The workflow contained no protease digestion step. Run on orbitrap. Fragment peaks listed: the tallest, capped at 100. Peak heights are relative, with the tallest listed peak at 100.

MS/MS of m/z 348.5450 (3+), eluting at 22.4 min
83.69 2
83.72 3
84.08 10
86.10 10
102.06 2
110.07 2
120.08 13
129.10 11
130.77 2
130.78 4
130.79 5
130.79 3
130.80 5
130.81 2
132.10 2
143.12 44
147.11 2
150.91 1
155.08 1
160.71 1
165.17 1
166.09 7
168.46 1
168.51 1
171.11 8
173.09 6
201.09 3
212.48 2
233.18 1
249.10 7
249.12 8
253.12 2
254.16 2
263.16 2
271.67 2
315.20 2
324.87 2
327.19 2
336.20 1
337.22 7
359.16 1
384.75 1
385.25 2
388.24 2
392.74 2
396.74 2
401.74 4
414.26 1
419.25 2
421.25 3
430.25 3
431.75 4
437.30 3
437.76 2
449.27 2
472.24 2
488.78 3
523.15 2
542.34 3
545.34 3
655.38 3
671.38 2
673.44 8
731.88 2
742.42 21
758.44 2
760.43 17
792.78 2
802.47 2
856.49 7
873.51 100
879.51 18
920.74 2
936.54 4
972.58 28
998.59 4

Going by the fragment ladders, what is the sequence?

For precursor m/z 348.5450 and charge 3+: neutral mass 1042.613 Da.

Series: y; read from: C-terminus; start: water plus a proton (19.018):
y1 132.10: +113.08 = L/I
y? 545.34: +413.24 = an unassigned stretch
y? 673.44: +128.10 = K
y? 802.47: +129.03 = E
y? 873.51: +71.04 = A
y? 972.58: +99.07 = V
Delta mass, final y ion to intact peptide (MH+): 71.04 = A

b ions, from the N-terminus, starting at a proton (1.007):
b2 171.11: +170.10 = maybe A + V, or G + L/I; order not shown
b? 655.38: +484.27 = an unassigned stretch
Last b -> MH+ - H2O (whole peptide): 370.23 = an unassigned stretch

b 655.38 plus y 545.34 differs from the neutral mass plus two protons by 156.09 = R
b 655.38 plus y 132.10 differs from the neutral mass plus two protons by 257.15 = maybe E + K, or R + T; order not shown

Together the steps give AVAEKR[gap 257.15]L, with each open stretch written as its mass. I and L are not distinguished.

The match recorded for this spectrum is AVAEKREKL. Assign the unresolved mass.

257.15 = EK (calculated 257.138)
The peptide's calculated mass is 1042.613 Da.

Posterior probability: 0.99
Identified fragments:
84.08  immonium K-NH3
86.10  immonium L/I
102.06  immonium E
132.10  y1
143.12  a2
171.11  b2
173.09  internal AE-CO
201.09  internal AE
324.87  y8 3+
337.22  y5 2+
392.74  y6-H2O 2+
401.74  y6 2+
542.34  internal KREK
545.34  y4
655.38  b6
673.44  y5
802.47  y6
856.49  y7-NH3
873.51  y7
972.58  y8